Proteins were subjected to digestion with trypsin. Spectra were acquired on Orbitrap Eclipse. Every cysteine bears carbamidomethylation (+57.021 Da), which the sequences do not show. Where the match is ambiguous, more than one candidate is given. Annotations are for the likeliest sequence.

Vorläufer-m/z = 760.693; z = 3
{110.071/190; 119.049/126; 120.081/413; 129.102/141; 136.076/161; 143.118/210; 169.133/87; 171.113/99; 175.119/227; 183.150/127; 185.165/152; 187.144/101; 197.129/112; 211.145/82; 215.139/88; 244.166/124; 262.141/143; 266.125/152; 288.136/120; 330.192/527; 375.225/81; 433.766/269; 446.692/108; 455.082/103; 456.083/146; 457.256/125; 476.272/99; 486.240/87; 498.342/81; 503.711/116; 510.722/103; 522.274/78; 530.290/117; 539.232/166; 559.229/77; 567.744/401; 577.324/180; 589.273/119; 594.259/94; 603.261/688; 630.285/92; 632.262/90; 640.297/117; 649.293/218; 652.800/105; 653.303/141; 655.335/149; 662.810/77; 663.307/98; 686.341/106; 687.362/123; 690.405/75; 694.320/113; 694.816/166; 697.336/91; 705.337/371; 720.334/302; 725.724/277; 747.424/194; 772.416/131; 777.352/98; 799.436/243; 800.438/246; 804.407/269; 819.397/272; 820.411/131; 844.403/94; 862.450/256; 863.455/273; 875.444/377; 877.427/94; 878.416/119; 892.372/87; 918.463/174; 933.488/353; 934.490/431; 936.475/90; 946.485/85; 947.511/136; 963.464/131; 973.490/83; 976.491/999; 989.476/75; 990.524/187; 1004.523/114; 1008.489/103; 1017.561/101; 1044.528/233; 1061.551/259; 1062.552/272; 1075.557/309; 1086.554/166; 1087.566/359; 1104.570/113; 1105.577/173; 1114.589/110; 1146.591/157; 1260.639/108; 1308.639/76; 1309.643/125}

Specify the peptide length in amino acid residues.
Number of residues: 22.

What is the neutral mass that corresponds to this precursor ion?
Result 2279.057 Da; calc: (m/z − 1.00728) × 3.

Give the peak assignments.
175.119 (y1), 705.337 (y6), 804.407 (y7), 875.444 (y8), 976.491 (y9), 1075.557 (y10), 1146.591 (y11), 1260.639 (y12), 266.125 (b3), 640.297 (b7), 777.352 (b8), 892.372 (b9), 446.692 (b9^2), 510.722 (b10^2), 567.744 (b11^2), 603.261 (b12^2), 652.800 (b13^2), 686.341 (y13-NH3^2), 559.229 (b11-NH3^2), 594.259 (b12-H2O^2), 694.320 (b14-H2O^2), 110.071 (Imm-H), 653.303 (b13^2 13C), 694.816 (b14-H2O^2 13C)

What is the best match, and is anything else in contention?
AGHGSMVHDQNAVTAVCEAVAR, probability 99%
Likely also present: LPPQYTVFGTIQADGLTTLDK (3+, m/z 760.07): 211.145 (b2), 262.141 (y2), 375.225 (y3), 476.272 (y4), 577.324 (y5), 690.405 (y6), 747.424 (y7), 799.436 (b7), 862.450 (y8), 933.488 (y9), 1061.551 (y10), 1104.570 (b10)